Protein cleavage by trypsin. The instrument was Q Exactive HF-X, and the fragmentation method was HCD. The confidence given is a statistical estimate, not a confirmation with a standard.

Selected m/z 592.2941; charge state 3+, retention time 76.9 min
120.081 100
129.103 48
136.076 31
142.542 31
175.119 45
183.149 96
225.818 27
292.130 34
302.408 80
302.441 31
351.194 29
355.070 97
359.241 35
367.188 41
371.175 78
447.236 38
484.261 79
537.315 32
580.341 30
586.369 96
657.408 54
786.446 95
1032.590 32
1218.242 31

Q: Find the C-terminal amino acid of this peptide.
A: Arginine, symbol R.

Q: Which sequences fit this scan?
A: PIC(+57.02)LPC(+57.02)TM(+15.99)EANLALR
Estimated confidence: 0.95

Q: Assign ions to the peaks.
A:
- 175.119: y1
- 183.149: a2
- 359.241: y3
- 371.175: b3
- 484.261: b4
- 586.369: y5
- 657.408: y6
- 786.446: y7

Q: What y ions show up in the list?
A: y1, y3, y5, y6 and y7.

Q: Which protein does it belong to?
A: Complement C2 (C2, P06681), residues 579 to 593.